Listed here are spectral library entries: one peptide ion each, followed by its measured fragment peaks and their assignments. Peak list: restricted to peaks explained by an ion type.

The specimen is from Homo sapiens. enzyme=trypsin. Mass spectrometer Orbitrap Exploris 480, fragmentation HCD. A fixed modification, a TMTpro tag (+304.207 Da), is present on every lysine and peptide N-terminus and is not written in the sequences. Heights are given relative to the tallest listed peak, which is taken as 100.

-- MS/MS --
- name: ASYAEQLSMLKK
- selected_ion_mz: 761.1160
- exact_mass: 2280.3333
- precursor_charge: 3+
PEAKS
mz[305.215] = 100.0 = intact tag
mz[451.320] = 89.9 = y(1)
mz[826.427] = 88.0 = b(5)
mz[697.385] = 85.1 = b(4)
mz[954.486] = 81.5 = b(6)
mz[376.252] = 77.9 = b(1)
mz[626.347] = 72.8 = b(3)
mz[463.284] = 57.9 = b(2)
mz[1067.571] = 31.8 = b(7)
mz[348.257] = 31.5 = a(1)
mz[1214.779] = 30.7 = y(5)
mz[883.623] = 30.0 = y(2)
mz[1154.603] = 29.5 = b(8)
mz[598.352] = 25.9 = a(3)
mz[136.076] = 22.8 = Y immonium
mz[996.707] = 18.3 = y(3)
P(correct): 99%

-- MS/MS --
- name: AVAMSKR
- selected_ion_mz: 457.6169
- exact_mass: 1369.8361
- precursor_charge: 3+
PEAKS
mz[175.119] = 100.0 = y(1)
mz[376.251] = 47.7 = b(1)
mz[475.319] = 47.4 = b(2)
mz[546.357] = 45.8 = b(3)
mz[305.214] = 35.4 = intact tag
mz[112.087] = 22.1 = R-17 immonium
mz[896.530] = 16.2 = y(5)
mz[158.092] = 15.3 = y(1)-17
mz[995.600] = 11.0 = y(6)
mz[348.256] = 10.5 = a(1)
mz[677.423] = 10.3 = y(3)-17
P(correct): 98%

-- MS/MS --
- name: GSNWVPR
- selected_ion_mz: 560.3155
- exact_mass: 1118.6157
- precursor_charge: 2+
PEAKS
mz[305.215] = 100.0 = intact tag
mz[175.119] = 78.0 = y(1)
mz[272.172] = 62.3 = y(2)
mz[563.311] = 56.8 = b(3)
mz[159.092] = 48.5 = W immonium
mz[255.145] = 46.0 = y(2)-17
mz[749.390] = 34.6 = b(4)
mz[112.087] = 32.8 = R-17 immonium
mz[721.396] = 30.9 = a(4)
mz[158.092] = 21.5 = y(1)-17
P(correct): 95%